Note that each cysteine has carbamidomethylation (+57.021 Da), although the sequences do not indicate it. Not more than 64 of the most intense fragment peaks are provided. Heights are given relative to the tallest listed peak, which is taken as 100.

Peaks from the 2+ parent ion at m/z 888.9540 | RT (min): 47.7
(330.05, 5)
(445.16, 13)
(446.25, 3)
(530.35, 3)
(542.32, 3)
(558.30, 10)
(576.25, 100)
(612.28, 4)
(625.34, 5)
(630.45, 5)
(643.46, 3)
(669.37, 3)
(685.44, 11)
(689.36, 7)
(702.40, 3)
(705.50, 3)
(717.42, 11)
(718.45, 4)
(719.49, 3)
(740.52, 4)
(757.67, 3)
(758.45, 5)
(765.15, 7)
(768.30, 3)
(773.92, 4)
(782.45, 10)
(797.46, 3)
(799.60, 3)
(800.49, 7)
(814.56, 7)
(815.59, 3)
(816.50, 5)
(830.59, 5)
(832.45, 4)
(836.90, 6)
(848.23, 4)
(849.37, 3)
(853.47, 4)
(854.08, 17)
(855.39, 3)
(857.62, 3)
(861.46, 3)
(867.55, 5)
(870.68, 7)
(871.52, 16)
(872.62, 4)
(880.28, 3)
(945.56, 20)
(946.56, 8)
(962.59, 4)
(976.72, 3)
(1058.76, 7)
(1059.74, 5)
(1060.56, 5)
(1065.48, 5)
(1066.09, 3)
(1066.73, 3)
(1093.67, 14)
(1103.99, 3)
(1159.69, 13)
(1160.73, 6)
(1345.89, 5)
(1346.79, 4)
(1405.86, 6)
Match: MVNSGETIDLSAIEGIK (confident)
Modified residues: none
Molecular formula: C75H129N19O28S
Monoisotopic mass: 1775.8975 Da
Share of listed intensity explained: 25%
Bond coverage: 9 of 16
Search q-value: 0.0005
Organism: Bacillus subtilis
Observed mass: 1775.893 Da
Residues whose order the peaks leave open: M1-V2, N3-S4, G5-E6, A12-I13, E14-K17
Marked peaks:
446.25 → y4
630.45 → y6
717.42 → y7
830.59 → y8
945.56 → y9
1058.76 → y10
1159.69 → y11
1345.89 → y13
773.92 → y15++
832.45 → b8
1060.56 → b10
542.32 → y5-NH3
702.40 → b7-NH3
718.45 → y7 M+1
946.56 → y9 M+1
1059.74 → y10 M+1
1160.73 → y11 M+1
1346.79 → y13 M+1

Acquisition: The sample analysed here came from Bacillus subtilis subsp. subtilis str. 168. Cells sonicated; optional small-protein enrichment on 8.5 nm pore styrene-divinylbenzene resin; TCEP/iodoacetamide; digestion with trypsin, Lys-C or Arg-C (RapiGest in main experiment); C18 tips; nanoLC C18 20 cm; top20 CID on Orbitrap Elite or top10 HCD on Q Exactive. Conditions of this sample: strain: 168 trp+; material: cells (intracellular proteins); extract: Lys-C digest; method: LTQ Orbitrap Elite, CID. Proteolysis was carried out with trypsin. Fragmentation was carried out by CID. Fragment m/z values are accurate only to about 0.5.